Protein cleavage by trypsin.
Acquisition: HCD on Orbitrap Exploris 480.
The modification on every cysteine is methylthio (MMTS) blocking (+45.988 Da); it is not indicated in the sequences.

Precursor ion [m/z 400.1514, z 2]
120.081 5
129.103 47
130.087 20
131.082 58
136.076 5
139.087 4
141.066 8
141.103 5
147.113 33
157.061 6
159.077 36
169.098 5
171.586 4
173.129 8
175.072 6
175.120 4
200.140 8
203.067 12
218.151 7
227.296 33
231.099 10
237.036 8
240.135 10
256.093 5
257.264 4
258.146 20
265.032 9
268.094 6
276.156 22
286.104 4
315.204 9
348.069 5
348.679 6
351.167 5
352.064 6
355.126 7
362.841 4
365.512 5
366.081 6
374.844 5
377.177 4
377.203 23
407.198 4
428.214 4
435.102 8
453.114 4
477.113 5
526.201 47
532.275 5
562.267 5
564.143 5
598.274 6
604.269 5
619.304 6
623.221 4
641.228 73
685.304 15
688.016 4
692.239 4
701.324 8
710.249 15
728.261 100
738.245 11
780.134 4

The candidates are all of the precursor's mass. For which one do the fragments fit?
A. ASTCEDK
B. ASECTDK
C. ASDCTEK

Answer: C
Matched fragment ions of the b and y series: 4 for A, 4 for B and 7 for C.

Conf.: firm, 99%
Ion assignments: 129.103 y1-H2O; 130.087 y1-NH3; 131.082 a2; 141.066 b2-H2O; 147.113 y1; 159.077 b2; 175.072 int SD-CO; 203.067 int SD; 231.099 int TE; 237.036 int DC-CO; 256.093 b3-H2O; 258.146 y2-H2O; 265.032 int DC; 276.156 y2; 348.069 int DCT-H2O; 352.064 int SDC; 366.081 int DCT; 377.203 y3; 453.114 int SDCT; 526.201 y4; 623.221 y5-H2O; 641.228 y5; 710.249 y6-H2O; 728.261 y6